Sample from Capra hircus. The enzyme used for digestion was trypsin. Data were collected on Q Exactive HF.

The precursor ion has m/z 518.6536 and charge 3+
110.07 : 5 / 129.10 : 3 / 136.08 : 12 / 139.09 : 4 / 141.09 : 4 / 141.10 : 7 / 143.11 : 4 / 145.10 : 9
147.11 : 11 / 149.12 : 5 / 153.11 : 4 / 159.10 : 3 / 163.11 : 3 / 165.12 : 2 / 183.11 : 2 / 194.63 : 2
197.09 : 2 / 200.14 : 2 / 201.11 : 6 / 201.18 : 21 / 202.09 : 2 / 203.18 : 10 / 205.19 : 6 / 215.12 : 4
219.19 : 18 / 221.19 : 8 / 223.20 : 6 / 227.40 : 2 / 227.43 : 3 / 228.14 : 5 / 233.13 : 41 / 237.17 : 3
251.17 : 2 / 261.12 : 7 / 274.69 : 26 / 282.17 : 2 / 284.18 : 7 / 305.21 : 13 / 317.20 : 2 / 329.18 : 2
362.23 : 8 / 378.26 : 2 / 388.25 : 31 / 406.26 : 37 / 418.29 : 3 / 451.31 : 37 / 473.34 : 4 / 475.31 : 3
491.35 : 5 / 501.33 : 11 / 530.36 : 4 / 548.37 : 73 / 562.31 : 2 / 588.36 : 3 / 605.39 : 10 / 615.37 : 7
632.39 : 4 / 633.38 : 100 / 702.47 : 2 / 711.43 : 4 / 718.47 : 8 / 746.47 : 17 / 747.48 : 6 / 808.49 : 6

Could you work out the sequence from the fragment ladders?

Given a precursor m/z of 518.6536 and a charge of 3+, the neutral mass equals 1552.939 Da.

Take water plus a proton (19.018) as the start and read the y series from the C-terminus:
y1 451.31: +432.29 = K(+304.21)
y2 548.37: +97.06 = P
y3 711.43: +163.06 = Y
y4 808.49: +97.06 = P
From the final y ion to the whole peptide (MH+): 745.46 = a gap (residues unknown)

b-ion ladder, read starting at the N-terminus, from a single proton (1.007):
b1 406.26: +405.25 = T with the terminal +304.21
b3 633.38: +227.12 = a gap that fits A + R, or L/I + N, or Q + V (order open)
b4 746.47: +113.09 = L/I

What the steps support is [iTRAQ8plex]-T[gap 227.12]LPYPK[iTRAQ8plex]; they leave the rest open. Leu and Ile weigh the same, so both are written L.

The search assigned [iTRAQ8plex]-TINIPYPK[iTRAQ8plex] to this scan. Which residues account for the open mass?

227.12 Da is IN, whose residues add up to 227.127.
Its calculated mass is 1552.944 Da, and the precursor gives 1552.939.

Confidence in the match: very strong
Peak identities:
136.08	Imm-Y
200.14	internal-IN-CO
228.14	internal-IN
233.13	internal-PY-CO
261.12	internal-PY
274.69	y2++
305.21	cleaved tag
378.26	a1
406.26	b1
451.31	y1
491.35	a2
501.33	b2-H2O
530.36	y2-H2O
548.37	y2
605.39	a3
615.37	b3-H2O
633.38	b3
711.43	y3
718.47	a4
746.47	b4
808.49	y4